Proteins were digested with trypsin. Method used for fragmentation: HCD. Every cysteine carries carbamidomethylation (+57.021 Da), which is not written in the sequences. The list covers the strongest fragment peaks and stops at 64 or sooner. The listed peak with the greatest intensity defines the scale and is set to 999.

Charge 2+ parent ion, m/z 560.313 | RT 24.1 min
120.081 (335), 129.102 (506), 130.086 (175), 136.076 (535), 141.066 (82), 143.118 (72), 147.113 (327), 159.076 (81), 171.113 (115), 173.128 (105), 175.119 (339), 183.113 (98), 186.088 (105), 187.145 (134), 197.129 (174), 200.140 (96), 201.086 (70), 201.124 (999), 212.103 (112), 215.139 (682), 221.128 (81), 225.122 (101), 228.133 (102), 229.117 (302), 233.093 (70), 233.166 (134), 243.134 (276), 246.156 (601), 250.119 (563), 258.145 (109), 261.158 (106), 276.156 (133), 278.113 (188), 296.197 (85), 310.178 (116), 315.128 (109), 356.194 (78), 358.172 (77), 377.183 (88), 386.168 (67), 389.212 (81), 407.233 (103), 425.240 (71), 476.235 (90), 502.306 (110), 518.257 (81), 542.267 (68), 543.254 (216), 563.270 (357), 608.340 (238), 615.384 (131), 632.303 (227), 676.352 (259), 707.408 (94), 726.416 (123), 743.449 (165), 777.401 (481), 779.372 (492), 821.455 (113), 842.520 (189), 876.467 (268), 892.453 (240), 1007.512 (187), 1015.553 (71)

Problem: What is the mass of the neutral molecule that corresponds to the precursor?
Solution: The value is 1118.611 Da, the product of (m/z − 1.00728) and 2.

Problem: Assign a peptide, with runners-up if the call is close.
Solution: NYVQINQLK (99%)

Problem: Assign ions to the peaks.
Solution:
- a2+, 250.119
- imm Y, 136.076
- y1-H2O+, 129.102
- y1+, 147.113
- y7+, 842.520
- b2+, 278.113
- y1-NH3+, 130.086
- y6+, 743.449
- y5+, 615.384
- y6-NH3+, 726.416
- y4+, 502.306
- b3+, 377.183
Further peaks fit a co-eluting peptide: ELVTLSAEEK, charge 2, m/z 559.80; its peaks: b2+ 243.134, y2+ 276.156, y4+ 476.235, y5+ 563.270, y6+ 676.352, y7+ 777.401, y8+ 876.467